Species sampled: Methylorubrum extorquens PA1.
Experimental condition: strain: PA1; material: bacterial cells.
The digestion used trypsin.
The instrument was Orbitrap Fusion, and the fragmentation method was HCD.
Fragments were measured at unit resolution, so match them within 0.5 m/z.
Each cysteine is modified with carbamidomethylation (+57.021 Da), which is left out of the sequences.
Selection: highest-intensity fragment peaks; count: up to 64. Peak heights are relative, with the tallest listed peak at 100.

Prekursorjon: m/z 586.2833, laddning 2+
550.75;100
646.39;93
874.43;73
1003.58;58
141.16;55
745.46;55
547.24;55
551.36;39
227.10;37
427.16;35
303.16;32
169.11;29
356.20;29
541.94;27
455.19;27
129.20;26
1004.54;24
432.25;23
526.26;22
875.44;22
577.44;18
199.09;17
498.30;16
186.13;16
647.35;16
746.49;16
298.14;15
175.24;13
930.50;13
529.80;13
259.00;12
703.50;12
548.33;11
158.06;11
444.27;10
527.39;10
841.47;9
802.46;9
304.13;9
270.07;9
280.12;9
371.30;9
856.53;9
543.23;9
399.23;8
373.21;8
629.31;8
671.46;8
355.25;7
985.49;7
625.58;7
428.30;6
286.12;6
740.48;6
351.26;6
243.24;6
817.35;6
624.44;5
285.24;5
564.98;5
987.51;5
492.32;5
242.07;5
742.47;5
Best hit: APEEVVDEQR (confidence 99%)
Mods: none; Chemical formula: C48H78N14O20; Monoisotopic mass: 1170.5517 Da; Mass error: +0.3 ppm; Share of listed intensity explained: 69%; Measured neutral mass: 1170.552 Da; Stretches of unproven order: none
Peaks accounted for:
550.75: y9++
646.39: y5+
874.43: y7+
1003.58: y8+
141.16: a2+
745.46: y6+
547.24: y4+
427.16: b4+
303.16: y2+
169.11: b2+
1004.54: y8+ 13C
432.25: y3+
526.26: b5+
875.44: y7+ 13C
577.44: p-H2O++
498.30: a5+
647.35: y5+ 13C
746.49: y6+ 13C
298.14: b3+
175.24: y1+
548.33: y4+ 13C
158.06: y1-NH3+
527.39: b5+ 13C
270.07: a3+
280.12: b3-H2O+
399.23: a4+
373.21: y6++
629.31: y5-NH3+
985.49: y8-H2O+
428.30: b4+ 13C
286.12: y2-NH3+
740.48: b7+
285.24: y2-H2O+